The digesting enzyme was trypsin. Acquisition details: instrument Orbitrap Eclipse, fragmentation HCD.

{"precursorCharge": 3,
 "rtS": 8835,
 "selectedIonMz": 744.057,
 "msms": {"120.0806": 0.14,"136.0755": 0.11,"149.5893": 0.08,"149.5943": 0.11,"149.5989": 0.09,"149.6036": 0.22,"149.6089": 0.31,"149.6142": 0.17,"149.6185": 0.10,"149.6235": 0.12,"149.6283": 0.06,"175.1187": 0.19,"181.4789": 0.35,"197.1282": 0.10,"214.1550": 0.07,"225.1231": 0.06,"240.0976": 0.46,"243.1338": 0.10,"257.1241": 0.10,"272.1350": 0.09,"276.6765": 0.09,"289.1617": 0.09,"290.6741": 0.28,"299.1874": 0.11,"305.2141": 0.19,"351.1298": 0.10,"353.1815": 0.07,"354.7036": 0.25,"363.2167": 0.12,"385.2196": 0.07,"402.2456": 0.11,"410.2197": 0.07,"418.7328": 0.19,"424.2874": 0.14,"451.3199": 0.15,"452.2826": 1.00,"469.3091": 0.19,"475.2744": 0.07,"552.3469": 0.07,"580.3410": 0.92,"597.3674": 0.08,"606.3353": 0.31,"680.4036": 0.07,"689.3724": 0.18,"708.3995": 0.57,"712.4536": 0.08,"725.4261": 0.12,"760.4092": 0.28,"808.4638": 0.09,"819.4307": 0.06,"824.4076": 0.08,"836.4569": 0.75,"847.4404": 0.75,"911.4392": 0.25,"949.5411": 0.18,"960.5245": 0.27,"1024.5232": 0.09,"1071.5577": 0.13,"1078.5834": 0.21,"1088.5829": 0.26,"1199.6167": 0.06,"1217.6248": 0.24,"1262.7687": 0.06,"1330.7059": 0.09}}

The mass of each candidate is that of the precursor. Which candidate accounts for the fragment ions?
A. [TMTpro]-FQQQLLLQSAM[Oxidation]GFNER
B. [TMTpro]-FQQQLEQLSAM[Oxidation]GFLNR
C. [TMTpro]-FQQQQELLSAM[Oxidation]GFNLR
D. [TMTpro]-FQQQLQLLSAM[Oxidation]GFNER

Answer: B

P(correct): 99%
Peak assignments: 120.0806 is immonium F; 175.1187 is y1; 225.1231 is int. LE-H2O; 243.1338 is int. LE; 257.1241 is int. QQ; 272.1350 is y2-NH3; 289.1617 is y2; 305.2141 is whole tag; 385.2196 is y3-NH3; 402.2456 is y3; 424.2874 is a1; 452.2826 is b1; 552.3469 is a2; 580.3410 is b2; 606.3353 is y5; 680.4036 is a3; 689.3724 is y6-CH4SO; 708.3995 is b3; 760.4092 is y7-CH4SO; 808.4638 is a4; 819.4307 is b4-NH3; 824.4076 is y7; 836.4569 is b4; 847.4404 is y8-CH4SO; 911.4392 is y8; 949.5411 is b5; 960.5245 is y9-CH4SO; 1024.5232 is y9; 1078.5834 is b6; 1088.5829 is y10-CH4SO; 1217.6248 is y11-CH4SO; 1330.7059 is y12-CH4SO